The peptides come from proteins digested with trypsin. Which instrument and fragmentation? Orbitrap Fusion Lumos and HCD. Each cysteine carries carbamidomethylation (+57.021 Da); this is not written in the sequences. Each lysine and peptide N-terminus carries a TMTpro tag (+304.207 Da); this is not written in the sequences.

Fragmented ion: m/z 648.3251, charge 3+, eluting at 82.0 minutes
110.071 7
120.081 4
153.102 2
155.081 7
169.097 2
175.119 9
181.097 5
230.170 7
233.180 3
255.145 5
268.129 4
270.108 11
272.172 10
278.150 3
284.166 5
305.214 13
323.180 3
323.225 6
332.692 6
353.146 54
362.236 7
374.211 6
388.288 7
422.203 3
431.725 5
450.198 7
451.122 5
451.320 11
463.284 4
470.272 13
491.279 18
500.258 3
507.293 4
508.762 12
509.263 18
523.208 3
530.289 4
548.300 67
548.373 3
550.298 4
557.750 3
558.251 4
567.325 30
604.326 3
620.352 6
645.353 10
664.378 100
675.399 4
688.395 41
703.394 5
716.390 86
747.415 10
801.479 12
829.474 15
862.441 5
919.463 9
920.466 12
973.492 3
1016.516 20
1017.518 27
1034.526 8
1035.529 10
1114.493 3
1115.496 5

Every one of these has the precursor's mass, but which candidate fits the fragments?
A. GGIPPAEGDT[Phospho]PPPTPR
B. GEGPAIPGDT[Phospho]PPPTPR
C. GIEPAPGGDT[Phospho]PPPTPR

Best fit: B
Count of matched b and y ions: 8 for A, 15 for B and 8 for C.

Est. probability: 0.99
Peak annotations:
ion	m/z
internal-GP	155.081
internal-PA	169.097
y1	175.119
y2-NH3	255.145
internal-PGD	270.108
y2	272.172
y5^2+	284.166
tag ion	305.214
y6^2+	332.692
b1	362.236
y7-H3PO4^2+	374.211
y8-H3PO4^2+	431.725
internal-PGDT[Phospho]	451.122
a2	463.284
y4	470.272
b2	491.279
y10-H3PO4^2+	508.762
b3-H2O	530.289
b3	548.300
y5-NH3	550.298
y10^2+	557.750
y5	567.325
b4	645.353
y6	664.378
a5	688.395
b5	716.390
y7-H3PO4	747.415
a6	801.479
b6	829.474
y8-H3PO4	862.441
y9-H3PO4	919.463
y10-H3PO4	1016.516
y10	1114.493